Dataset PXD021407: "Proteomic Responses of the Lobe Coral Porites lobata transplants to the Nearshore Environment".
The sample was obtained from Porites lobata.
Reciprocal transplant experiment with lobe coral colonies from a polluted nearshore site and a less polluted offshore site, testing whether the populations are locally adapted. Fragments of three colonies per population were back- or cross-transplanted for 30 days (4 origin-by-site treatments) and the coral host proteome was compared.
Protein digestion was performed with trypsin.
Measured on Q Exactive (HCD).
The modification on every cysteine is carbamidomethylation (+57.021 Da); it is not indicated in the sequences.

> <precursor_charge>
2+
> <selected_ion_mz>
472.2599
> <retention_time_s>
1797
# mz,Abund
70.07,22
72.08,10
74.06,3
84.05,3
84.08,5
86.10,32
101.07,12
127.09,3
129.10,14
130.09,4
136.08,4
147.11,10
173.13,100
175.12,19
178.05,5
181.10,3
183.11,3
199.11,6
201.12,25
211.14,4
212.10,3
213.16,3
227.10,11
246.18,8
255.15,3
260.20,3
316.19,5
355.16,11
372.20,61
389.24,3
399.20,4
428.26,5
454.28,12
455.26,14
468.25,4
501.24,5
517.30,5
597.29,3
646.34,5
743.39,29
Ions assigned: {"173.13": "a2", "372.20": "y6^2+", "86.10": "imm(L/I)", "743.39": "y6", "201.12": "b2", "70.07": "imm(P)", "129.10": "y1-H2O", "101.07": "imm(Q)", "355.16": "internal-PEQ", "227.10": "internal-PE", "72.08": "imm(V)", "147.11": "y1", "199.11": "internal-PE-CO", "646.34": "y5", "517.30": "y4", "84.08": "imm(K-NH3)", "130.09": "y1-NH3", "468.25": "internal-PEQL", "84.05": "imm(E-H2O)", "74.06": "a1", "389.24": "y3", "183.11": "b2-H2O", "597.29": "internal-PEQLE"}
Putative peptide: TVPEQLEK, 0.98
PTMs: none; Calculated mass: 942.5022 Da; Error: +3.2 ppm; Bond coverage: 5 of 7; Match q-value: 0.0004; Protein: Glutathione S-transferase (PLOB_00001231, A0ABN8Q1B5); Taxon: Porites lobata; Precursor neutral mass: 942.505 Da; Order taken from the database: T1-V2, L6-E7